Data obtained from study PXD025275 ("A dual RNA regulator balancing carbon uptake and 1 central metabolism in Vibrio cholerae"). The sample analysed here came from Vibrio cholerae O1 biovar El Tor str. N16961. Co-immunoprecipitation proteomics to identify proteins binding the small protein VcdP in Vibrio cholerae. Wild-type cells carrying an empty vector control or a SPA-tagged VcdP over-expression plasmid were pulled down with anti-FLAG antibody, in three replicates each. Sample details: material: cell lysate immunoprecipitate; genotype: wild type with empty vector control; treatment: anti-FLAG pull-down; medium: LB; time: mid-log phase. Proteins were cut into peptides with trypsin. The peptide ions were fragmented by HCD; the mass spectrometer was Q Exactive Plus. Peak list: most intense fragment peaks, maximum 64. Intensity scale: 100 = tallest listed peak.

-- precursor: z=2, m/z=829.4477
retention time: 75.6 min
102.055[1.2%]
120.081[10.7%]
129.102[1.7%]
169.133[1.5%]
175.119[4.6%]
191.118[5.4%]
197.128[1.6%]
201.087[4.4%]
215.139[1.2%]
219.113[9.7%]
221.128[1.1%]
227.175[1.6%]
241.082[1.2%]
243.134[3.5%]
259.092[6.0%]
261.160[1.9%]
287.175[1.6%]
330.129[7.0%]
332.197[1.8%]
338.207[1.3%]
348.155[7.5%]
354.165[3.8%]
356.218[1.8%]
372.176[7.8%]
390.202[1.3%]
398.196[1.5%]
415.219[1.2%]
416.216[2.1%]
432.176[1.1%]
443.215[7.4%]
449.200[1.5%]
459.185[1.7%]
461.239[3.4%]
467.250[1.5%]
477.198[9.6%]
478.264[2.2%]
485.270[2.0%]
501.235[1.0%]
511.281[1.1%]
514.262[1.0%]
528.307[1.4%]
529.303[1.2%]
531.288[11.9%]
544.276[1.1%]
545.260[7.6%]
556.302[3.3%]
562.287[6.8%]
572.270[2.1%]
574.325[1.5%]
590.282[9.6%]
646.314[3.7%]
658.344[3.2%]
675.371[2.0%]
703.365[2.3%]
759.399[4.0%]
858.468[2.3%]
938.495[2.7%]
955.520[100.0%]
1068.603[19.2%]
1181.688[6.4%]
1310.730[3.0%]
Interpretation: FAEELLPVIDNLER (99%)
Bond coverage: 10 of 13
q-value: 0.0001
Protein match: Protein GrpE (grpE, O30862)
Protein positions: 97-110
Protein's organism: Vibrio cholerae
Neutral mass: 1656.881 Da
Residues the ladder does not order: F1-A2, N11-E13
Labelled peaks:
102.055[1.2%] [immonium E]
120.081[10.7%] [immonium F]
129.102[1.7%] [?]
169.133[1.5%] [int. PV-CO]
175.119[4.6%] [y1]
191.118[5.4%] [a2]
197.128[1.6%] [int. PV]
201.087[4.4%] [int. AE]
215.139[1.2%] [int. EL-CO]
219.113[9.7%] [b2]
221.128[1.1%] [?]
227.175[1.6%] [int. LL]
241.082[1.2%] [int. EE-H2O]
243.134[3.5%] [int. EL]
259.092[6.0%] [int. EE]
261.160[1.9%] [?]
287.175[1.6%] [?]
330.129[7.0%] [int. AEE]
332.197[1.8%] [?]
338.207[1.3%] [int. ELL-H2O]
348.155[7.5%] [b3]
354.165[3.8%] [int. EEL-H2O]
356.218[1.8%] [int. ELL]
372.176[7.8%] [int. EEL]
390.202[1.3%] [?]
398.196[1.5%] [?]
415.219[1.2%] [?]
416.216[2.1%] [?]
432.176[1.1%] [?]
443.215[7.4%] [int. AEEL]
449.200[1.5%] [a4]
459.185[1.7%] [b4-H2O]
461.239[3.4%] [?]
467.250[1.5%] [?]
477.198[9.6%] [b4]
478.264[2.2%] [y8^2+]
485.270[2.0%] [?]
501.235[1.0%] [?]
511.281[1.1%] [?]
514.262[1.0%] [y4-NH3]
528.307[1.4%] [?]
529.303[1.2%] [?]
531.288[11.9%] [y4]
544.276[1.1%] [?]
545.260[7.6%] [?]
556.302[3.3%] [?]
562.287[6.8%] [a5]
572.270[2.1%] [b5-H2O]
574.325[1.5%] [?]
590.282[9.6%] [b5]
646.314[3.7%] [y5]
658.344[3.2%] [?]
675.371[2.0%] [a6]
703.365[2.3%] [b6]
759.399[4.0%] [y6]
858.468[2.3%] [y7]
938.495[2.7%] [y8-NH3]
955.520[100.0%] [y8]
1068.603[19.2%] [y9]
1181.688[6.4%] [y10]
1310.730[3.0%] [y11]